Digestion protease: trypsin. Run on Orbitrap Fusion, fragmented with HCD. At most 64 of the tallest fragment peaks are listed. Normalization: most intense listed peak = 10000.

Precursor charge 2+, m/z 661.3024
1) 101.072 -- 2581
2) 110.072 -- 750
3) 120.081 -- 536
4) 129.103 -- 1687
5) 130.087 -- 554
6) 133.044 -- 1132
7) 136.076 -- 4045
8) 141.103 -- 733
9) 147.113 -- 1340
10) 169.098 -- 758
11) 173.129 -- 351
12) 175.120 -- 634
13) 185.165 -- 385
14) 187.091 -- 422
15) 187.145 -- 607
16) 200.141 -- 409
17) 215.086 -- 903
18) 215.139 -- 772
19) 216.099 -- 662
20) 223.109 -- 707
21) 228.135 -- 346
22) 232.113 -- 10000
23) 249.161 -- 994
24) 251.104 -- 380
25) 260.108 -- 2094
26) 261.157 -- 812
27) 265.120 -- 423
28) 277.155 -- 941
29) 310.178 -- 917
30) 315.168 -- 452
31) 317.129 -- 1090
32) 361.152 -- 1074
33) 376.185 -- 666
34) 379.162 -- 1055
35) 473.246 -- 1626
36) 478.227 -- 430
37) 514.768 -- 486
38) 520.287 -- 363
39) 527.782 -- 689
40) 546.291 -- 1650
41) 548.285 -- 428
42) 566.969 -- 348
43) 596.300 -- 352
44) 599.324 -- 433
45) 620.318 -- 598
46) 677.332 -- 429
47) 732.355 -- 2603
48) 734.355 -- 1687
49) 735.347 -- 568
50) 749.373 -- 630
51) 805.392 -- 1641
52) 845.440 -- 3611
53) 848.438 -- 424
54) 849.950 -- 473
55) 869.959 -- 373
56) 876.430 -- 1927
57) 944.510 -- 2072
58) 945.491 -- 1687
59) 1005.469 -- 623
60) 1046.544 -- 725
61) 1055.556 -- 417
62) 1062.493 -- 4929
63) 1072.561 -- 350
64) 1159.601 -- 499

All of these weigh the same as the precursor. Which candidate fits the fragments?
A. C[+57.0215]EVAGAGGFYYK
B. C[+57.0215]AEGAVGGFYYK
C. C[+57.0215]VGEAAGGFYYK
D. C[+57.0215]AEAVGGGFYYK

Option: C; peptide: C[+57.0215]VGEAAGGFYYK. The number of matched b and y ions is 7 for A, 6 for B, 11 for C and 6 for D.

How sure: 99%
Marked peaks: 147.113 = y1 +K, 310.178 = y2 +Y, 473.246 = y3 +Y, 677.332 = y5 +GF, 734.355 = y6 +G, 805.392 = y7 +A, 876.430 = y8 +A, 1005.469 = y9 +E, 1062.493 = y10 +G, 260.108 = b2 +C[+57.0215]V, 317.129 = b3 +G, 129.103 = y1-H2O, 130.087 = y1-NH3, 133.044 = a1, 232.113 = a2, 120.081 = immonium F, 136.076 = immonium Y